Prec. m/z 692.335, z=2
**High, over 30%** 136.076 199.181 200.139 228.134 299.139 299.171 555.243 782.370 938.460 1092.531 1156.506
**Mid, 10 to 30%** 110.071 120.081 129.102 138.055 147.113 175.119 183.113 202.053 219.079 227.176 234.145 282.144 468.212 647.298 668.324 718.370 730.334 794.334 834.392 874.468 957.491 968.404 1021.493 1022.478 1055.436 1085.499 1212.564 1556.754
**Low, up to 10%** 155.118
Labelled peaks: {"a2": 200.139, "b2": 228.134, "y9": 938.460, "y7": 782.370, "b3": 299.171, "y5": 555.243, "y11-CH4SO": 1092.531, "y10": 1085.499, "y9-CH4SO": 874.468, "y10-CH4SO": 1021.493, "y1-H2O": 129.102, "y1": 147.113, "y4": 468.212, "int(AM(+15.99))": 219.079, "y2": 234.145, "b3-NH3": 282.144, "y7-CH4SO": 718.370, "y6": 668.324}
Match: NLAM(+15.99)GVNLSSM(+15.99)SK - secure, 99%
Modified residues: oxidation on M4 and oxidation on M11
Formula: C55H98N16O21S2
Matched intensity: 52%
Species: Danio rerio
Order taken from the database: N1-L2, G5-V6, S10-M11

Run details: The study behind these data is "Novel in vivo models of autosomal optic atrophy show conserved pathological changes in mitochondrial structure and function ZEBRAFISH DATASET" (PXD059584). Taxonomy: Danio rerio. Conditions of this sample: material: larval heads. The digestion used trypsin. Acquired on Q Exactive. Fragment m/z values are singly charged equivalents where a charge could be assigned, and as recorded otherwise.